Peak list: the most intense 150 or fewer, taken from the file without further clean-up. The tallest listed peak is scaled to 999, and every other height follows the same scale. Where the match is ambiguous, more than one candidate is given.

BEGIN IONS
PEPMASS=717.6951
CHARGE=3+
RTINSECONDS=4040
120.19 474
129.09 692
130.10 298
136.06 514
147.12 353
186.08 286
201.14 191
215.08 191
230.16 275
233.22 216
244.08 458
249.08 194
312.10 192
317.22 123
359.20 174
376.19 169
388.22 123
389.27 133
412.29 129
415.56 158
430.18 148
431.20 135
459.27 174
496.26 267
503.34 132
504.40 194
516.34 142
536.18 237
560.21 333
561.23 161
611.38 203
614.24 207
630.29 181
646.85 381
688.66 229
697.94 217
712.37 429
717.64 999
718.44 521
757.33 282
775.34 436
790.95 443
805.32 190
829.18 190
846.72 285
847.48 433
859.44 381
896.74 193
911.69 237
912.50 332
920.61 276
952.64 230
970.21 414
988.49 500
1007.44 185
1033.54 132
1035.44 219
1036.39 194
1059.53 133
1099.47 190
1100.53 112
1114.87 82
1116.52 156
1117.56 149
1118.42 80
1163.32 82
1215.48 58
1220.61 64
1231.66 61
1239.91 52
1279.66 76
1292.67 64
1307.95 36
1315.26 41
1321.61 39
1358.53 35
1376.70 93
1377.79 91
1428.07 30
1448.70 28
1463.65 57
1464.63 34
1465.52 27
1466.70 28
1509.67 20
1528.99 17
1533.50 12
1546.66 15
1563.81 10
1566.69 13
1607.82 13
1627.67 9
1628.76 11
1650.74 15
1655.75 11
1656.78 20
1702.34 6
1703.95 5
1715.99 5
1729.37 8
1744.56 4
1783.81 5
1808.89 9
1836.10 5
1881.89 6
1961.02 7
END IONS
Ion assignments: 147.12 is y1, 359.20 is y3, 496.26 is y4, 611.38 is y5, 712.37 is y6, 859.44 is y7, 430.18 is y7++, 988.49 is y8, 1116.52 is y9, 1279.66 is y10, 1376.70 is y11, 688.66 is y11++, 1463.65 is y12, 846.72 is y14++, 920.61 is y15++, 614.24 is y15+++, 970.21 is y16++, 312.10 is b3, 459.27 is b4, 560.21 is b5, 775.34 is b7, 388.22 is b7++, 1035.44 is b9, 1292.67 is b11, 646.85 is b11++, 1655.75 is b14, 896.74 is b15++, 129.09 is y1-H2O, 1099.47 is y9-NH3, 757.33 is b7-H2O, 120.19 is imm F, 136.06 is imm Y, 561.23 is b5 isotope, 1100.53 is y9-NH3 isotope, 1377.79 is y11 isotope, 1464.63 is y12 isotope
Rank 1: E[Dehydrated]TVFTKSPYQEFTDHLVK - 0.55 / ET[Dehydrated]VFTKSPYQEFTDHLVK - 0.25 / ETVFTKS[Dehydrated]PYQEFTDHLVK - 0.05
The site of the modification is ambiguous.
Protein: Small ribosomal subunit protein uS5 (Rps2, P25444) | Species: Mus musculus

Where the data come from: The enzyme used for digestion was trypsin. MS/MS on Orbitrap Fusion, fragmentation by HCD. Fragments were measured at unit resolution, so match them within 0.5 m/z.